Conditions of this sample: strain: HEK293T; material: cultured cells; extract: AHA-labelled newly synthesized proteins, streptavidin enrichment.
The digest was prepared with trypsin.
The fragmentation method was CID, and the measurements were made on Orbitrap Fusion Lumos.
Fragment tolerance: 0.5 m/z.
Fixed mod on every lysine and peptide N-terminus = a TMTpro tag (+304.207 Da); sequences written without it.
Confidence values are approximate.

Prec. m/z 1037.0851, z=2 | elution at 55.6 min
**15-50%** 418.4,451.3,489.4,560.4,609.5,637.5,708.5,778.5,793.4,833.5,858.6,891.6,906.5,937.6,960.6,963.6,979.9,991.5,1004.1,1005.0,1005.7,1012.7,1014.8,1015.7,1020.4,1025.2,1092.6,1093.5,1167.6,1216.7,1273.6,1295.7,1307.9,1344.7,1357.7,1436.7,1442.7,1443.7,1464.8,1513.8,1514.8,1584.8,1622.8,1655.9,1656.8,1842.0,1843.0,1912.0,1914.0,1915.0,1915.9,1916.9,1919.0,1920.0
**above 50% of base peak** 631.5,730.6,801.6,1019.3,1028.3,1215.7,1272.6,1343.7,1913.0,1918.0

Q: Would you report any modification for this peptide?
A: No, none to report.

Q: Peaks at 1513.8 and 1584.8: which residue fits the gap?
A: The gap amounts to 71.0; the matching residue is alanine (A) at residue mass 71.0.

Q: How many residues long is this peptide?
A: Residue count: 20.

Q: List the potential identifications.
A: LAAAVAGPGGLSGSTLVDGR
Est. probability: 99%
Alternative assignments: none in contention

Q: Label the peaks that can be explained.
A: b(1) at 418.4, b(2) at 489.4, b(3) at 560.4, b(4) at 631.5, b(5) at 730.6, b(6) at 801.6, b(7) at 858.6, y(9) at 891.6, b(8)-H2O at 937.6, b(9) at 1012.7, parent-H2O²⁺ at 1028.3, y(13) at 1215.7, y(13) isotope at 1216.7, y(14) at 1272.6, y(14) isotope at 1273.6, y(15) at 1343.7, y(15) isotope at 1344.7, y(16) at 1442.7, y(16) isotope at 1443.7, y(17) at 1513.8, y(17) isotope at 1514.8, y(18) at 1584.8, y(19) at 1655.9, y(19) isotope at 1656.8, b(18) at 1842.0, b(18) isotope at 1843.0

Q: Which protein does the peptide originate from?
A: Ubiquitin carboxyl-terminal hydrolase 24 (USP24, Q9UPU5), residues 682 to 701.

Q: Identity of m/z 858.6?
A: The peak at m/z 858.6 is b(7): the first 7 residues (LAAAVAG), charge 1+.

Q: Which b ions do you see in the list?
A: b1, b2, b3, b4, b5, b6, b7, b9 and b18.

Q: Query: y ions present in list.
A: y9, y13, y14, y15, y16, y17, y18 and y19.